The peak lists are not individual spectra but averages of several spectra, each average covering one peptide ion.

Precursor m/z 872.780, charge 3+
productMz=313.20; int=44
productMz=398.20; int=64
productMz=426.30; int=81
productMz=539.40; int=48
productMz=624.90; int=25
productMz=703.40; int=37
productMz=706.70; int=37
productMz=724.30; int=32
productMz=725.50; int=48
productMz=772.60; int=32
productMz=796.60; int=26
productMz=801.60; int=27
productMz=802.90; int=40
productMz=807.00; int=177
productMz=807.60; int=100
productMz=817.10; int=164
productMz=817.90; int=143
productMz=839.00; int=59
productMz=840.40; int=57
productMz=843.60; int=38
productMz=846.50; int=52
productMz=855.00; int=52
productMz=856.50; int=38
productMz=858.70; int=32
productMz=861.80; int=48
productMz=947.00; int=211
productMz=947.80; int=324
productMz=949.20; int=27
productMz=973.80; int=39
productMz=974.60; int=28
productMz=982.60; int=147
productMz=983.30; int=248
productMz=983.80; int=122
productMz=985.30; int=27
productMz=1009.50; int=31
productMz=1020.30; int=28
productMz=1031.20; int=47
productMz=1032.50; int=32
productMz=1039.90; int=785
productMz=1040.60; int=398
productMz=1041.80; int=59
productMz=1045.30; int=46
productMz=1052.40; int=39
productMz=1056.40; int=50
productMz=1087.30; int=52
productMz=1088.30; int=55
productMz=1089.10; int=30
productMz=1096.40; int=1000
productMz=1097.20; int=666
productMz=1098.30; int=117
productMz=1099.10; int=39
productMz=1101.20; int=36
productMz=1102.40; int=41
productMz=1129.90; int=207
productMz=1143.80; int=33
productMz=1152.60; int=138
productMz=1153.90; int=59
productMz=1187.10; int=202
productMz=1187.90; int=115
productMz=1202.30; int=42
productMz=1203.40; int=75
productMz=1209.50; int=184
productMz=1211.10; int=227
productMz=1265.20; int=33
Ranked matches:
* VVNIINAMEPEMEKLSDEELKGK [0.99]
Modifications: none; Elemental formula: C112H190N28O39S2; Theoretical neutral mass: 2615.3186 Da; Matched intensity: 41%
Peak labels: 703.40 y6, 817.10 y14(2+), 947.00 y16(2+), 982.60 y17(2+), 1039.90 y18(2+), 1096.40 y19(2+), 1152.60 y20(2+), 1209.50 y21(2+), 807.00 y21(3+), 313.20 b3, 426.30 b4, 539.40 b5, 724.30 b7, 856.50 b15(2+)

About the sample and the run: The sample was prepared from Escherichia coli. Fragmentation was done with CID. Low-resolution MS/MS; allow 0.5 m/z on fragment masses.